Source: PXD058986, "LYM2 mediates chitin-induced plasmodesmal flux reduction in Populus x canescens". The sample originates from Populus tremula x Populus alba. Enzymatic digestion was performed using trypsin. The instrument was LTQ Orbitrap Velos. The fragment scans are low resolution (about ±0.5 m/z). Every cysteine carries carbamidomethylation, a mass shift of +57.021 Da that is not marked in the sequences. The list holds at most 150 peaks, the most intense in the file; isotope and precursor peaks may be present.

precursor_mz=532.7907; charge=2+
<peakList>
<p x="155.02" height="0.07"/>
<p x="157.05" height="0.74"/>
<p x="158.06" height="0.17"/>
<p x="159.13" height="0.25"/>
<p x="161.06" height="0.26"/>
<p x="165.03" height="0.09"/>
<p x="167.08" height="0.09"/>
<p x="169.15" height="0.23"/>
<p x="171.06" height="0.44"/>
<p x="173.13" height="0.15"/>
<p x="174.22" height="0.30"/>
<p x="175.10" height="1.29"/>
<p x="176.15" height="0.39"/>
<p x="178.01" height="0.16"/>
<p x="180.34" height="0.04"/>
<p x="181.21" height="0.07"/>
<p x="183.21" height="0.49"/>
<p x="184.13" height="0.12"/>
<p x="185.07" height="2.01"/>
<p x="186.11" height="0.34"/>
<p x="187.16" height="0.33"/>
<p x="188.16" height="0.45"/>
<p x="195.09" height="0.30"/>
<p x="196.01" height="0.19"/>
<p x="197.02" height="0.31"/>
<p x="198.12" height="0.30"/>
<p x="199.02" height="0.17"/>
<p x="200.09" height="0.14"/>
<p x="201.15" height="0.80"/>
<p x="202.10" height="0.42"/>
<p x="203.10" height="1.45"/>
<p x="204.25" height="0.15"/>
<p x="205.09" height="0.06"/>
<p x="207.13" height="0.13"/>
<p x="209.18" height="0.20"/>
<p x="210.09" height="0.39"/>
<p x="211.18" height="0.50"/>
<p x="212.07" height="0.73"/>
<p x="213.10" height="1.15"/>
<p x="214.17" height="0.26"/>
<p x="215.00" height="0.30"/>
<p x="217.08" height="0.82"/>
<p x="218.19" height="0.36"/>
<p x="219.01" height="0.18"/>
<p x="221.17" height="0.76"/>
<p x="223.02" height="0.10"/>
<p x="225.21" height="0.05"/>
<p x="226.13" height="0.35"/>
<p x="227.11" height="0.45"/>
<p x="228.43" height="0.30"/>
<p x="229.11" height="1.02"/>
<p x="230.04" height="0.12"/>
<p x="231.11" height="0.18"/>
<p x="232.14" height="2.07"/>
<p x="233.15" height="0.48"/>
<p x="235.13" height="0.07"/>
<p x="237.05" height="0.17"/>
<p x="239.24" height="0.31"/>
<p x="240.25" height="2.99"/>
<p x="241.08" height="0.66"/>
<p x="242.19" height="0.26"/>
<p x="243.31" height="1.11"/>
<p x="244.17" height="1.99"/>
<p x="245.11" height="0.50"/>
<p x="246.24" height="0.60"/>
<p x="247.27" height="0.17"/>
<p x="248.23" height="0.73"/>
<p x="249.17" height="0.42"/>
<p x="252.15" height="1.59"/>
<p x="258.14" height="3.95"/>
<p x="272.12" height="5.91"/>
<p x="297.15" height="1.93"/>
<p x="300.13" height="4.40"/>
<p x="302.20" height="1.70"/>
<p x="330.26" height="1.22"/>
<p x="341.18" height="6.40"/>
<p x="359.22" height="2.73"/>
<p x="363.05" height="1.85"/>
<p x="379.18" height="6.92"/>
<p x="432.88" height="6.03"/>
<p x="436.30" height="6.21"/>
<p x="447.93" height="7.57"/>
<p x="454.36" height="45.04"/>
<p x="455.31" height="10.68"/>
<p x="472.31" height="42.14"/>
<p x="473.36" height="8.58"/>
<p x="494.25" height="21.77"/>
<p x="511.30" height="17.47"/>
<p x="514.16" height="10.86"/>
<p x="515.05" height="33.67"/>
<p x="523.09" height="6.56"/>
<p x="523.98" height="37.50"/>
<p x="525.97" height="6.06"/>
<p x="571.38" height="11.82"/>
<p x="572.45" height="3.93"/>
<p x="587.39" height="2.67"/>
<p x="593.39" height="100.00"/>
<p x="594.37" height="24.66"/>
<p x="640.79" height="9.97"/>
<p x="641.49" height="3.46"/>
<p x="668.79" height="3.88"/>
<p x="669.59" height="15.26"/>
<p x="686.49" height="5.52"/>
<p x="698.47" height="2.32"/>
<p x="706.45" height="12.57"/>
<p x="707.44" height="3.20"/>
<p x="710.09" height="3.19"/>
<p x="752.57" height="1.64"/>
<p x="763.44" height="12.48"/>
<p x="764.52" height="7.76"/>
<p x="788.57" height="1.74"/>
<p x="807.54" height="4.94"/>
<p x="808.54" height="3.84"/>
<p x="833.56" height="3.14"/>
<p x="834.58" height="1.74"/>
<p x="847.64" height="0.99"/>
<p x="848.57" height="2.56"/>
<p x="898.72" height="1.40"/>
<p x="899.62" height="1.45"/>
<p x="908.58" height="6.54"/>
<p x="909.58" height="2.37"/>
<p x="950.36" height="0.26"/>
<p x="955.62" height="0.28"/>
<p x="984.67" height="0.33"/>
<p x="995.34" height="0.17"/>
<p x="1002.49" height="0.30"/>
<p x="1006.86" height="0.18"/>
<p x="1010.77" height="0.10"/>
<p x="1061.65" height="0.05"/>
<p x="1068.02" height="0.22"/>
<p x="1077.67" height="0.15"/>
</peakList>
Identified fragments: y2 +GR at 232.14 | y3 +F at 379.18 | y4 +D at 494.25 | y5 +V at 593.39 | y6 +I at 706.45 | y7 +T at 807.54 | y8 +T at 908.58 | b3 +GVT at 258.14 | b4 +T at 359.22 | b5 +I at 472.31 | b6 +V at 571.38 | b7 +D at 686.49 | b8 +F at 833.56 | b3-H2O at 240.25 | b4-H2O at 341.18 | b5-H2O at 454.36 | precursor-H2O++ at 523.98 | b5-H2O isotope at 455.31 | b5 isotope at 473.36 | b6 isotope at 572.45 | y5 isotope at 594.37 | y6 isotope at 707.44 | b8 isotope at 834.58 | y8 isotope at 909.58
Candidate sequences:
  GVTTIVDFGR [confident, 99%]
Modifications: none
Theoretical neutral mass: 1063.5662 Da
Precursor error: +0.6 ppm
Matched intensity: 63%
Cleavages seen: 7 of 9
Neutral mass: 1063.567 Da